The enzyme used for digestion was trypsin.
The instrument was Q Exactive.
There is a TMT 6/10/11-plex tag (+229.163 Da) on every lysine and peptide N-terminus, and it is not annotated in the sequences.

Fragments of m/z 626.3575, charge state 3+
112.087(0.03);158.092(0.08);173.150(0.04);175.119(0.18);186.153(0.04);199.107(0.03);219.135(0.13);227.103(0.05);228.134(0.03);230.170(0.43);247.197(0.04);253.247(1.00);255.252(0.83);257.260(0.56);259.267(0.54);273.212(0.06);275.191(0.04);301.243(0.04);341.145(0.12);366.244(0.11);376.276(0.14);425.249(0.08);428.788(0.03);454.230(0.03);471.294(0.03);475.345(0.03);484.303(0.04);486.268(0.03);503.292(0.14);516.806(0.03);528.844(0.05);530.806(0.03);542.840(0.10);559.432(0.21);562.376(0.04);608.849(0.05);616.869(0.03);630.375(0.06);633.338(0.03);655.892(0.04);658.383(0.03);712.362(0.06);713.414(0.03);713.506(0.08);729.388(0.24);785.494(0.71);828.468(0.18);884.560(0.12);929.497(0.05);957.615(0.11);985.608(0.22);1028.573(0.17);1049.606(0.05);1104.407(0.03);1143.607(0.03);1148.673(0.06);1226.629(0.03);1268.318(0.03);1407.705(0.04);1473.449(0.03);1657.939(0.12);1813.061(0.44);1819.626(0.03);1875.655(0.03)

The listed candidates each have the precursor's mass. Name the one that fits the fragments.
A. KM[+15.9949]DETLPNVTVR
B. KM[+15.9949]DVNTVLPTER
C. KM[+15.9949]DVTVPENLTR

C, sequence KM[+15.9949]DVTVPENLTR. Looking at matched b and y ions, we get 4 for A, 5 for B and 9 for C.

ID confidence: 99%
Fragment annotation:
mz,ion
175.119,y1 +R
503.292,y4 +NLT
729.388,y6 +PE
929.497,y8 +TV
1028.573,y9 +V
1143.607,y10 +D
425.249,b3++ +KM[+15.9949]D
1049.606,b5 +VT
1148.673,b6 +V
158.092,y1-NH3
486.268,y4-NH3
712.362,y6-NH3
1226.629,y11-CH4SO
785.494,b3-CH4SO
884.560,b4-CH4SO
985.608,b5-CH4SO
559.432,a1
112.087,imm(R-NH3)
230.170,intact tag